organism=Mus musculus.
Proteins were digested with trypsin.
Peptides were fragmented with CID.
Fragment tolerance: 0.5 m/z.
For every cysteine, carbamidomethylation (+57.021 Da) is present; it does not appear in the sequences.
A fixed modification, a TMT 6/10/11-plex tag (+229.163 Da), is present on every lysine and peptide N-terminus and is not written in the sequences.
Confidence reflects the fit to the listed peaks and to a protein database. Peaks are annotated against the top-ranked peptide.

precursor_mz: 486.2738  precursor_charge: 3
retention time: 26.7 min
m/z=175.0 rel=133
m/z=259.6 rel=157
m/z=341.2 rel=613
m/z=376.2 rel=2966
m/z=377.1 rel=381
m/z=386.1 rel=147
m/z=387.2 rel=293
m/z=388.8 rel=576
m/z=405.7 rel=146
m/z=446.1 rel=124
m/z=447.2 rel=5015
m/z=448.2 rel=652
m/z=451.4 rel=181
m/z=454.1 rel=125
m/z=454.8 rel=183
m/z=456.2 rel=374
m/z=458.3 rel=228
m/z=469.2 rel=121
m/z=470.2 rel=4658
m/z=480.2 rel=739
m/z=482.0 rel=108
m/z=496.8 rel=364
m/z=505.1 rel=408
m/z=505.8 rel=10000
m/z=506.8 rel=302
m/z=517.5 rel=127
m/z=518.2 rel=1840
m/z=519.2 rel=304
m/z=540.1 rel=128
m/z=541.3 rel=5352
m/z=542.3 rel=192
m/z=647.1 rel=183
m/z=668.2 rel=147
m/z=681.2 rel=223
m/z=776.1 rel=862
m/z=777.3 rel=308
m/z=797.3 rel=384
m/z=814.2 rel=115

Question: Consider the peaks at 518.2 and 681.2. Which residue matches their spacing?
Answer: Between the peaks lies a gap of 163.0, matching tyrosine (Y), for which the residue mass is 163.1.

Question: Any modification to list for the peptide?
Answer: No, nothing to report.

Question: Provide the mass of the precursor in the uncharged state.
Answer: It is 1455.800 Da, since (m/z − 1.00728) × 3 gives that value.

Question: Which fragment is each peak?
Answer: 376.2 y1+; 447.2 y2+; 518.2 y3+; 681.2 y4+; 341.2 y4++; 776.1 b5+; 388.8 b5++; 505.8 b7++; 541.3 b8++; 496.8 b7-H2O++; 470.2 b6++ or y6++; 480.2 parent-H2O+++; 377.1 y1+ 13C; 448.2 y2+ 13C; 777.3 b5+ 13C

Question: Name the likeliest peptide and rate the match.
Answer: TSTQEYAAK
Confidence: 0.99

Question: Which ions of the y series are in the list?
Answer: y1, y2, y3 and y4.